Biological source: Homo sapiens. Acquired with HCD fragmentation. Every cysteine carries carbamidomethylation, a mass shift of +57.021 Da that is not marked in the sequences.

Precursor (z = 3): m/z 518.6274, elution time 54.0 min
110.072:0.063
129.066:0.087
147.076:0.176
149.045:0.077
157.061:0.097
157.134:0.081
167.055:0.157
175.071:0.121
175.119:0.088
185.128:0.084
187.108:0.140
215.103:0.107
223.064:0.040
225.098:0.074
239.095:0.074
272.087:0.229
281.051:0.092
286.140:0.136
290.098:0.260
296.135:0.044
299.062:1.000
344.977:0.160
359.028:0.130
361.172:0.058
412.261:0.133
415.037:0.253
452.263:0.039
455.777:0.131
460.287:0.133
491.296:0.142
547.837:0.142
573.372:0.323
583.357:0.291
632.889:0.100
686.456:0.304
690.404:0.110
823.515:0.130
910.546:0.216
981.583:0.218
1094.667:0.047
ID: SSDVALASHILTALR
Confidence in the match: firm
PTMs: none; Precursor error: +2.0 ppm; Matched intensity: 66%; Cleavages seen: 11 of 14; Source protein: DNA fragmentation factor subunit alpha (DFFA, O00273); Location: 232-246; Organism: Homo sapiens; Order not shown by the fragments: T12-L14
Peak labels: 175.119 (y1); 460.287 (y4); 573.372 (y5); 686.456 (y6); 823.515 (y7); 412.261 (y7++); 910.546 (y8); 455.777 (y8++); 981.583 (y9); 491.296 (y9++); 1094.667 (y10); 547.837 (y10++); 583.357 (y11++); 632.889 (y12++); 690.404 (y13++); 175.071 (b2); 290.098 (b3); 157.061 (b2-H2O); 272.087 (b3-H2O); 147.076 (a2); 157.134 (AL-CO internal); 185.128 (AL internal); 187.108 (DV-CO internal); 215.103 (DV internal); 225.098 (SH internal); 286.140 (DVA internal); 296.135 (ASH internal); 110.072 (Imm-H)